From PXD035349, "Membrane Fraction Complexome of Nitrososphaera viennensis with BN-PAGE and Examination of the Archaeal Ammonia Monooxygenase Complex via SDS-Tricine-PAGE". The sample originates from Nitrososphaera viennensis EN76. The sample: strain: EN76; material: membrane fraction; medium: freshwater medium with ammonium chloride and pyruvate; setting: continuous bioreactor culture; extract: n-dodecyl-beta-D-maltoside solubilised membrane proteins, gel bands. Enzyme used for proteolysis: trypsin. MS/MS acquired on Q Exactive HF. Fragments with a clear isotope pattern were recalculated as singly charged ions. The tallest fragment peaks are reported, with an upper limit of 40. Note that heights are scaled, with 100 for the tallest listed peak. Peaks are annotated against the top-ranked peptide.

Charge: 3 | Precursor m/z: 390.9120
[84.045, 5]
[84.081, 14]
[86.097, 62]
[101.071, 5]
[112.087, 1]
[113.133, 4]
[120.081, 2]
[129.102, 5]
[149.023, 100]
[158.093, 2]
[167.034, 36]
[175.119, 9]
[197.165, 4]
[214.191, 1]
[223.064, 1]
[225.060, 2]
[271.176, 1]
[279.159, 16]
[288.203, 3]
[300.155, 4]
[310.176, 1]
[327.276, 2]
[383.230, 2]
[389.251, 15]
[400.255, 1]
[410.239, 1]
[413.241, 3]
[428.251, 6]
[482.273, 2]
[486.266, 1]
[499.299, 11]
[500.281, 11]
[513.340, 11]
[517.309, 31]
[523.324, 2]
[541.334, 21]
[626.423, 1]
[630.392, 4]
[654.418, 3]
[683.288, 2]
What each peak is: y1 = 175.119, y2 = 288.203, y3 = 389.251, y4 = 517.309, y5 = 630.392, b4 = 428.251, b5 = 541.334, b6 = 654.418, y1-NH3 = 158.093, y2-NH3 = 271.176, y4-H2O = 499.299, y4-NH3 = 500.281, b4-H2O = 410.239, b5-H2O = 523.324, b7-NH3 2+ = 383.230, a2 = 214.191, a4 = 400.255, a5 = 513.340, a6 = 626.423, int(IGE) = 300.155, int(IGEI) = 413.241, imm(E-H2O) = 84.045, imm(K-NH3) = 84.081, imm(L/I) = 86.097, imm(Q) = 101.071, imm(R-NH3) = 112.087
Sequence: KIGEIIQTLR (high)
Modifications: none
Formula: C52H95N15O15
Monoisotopic mass: 1169.7132 Da
Precursor mass error: +0.8 ppm
Matched intensity: 56%
Bond coverage: 6 of 9
Protein: Protein translocase SecE subunit (secE, A0A060HV35)
Order taken from the database: K1-E4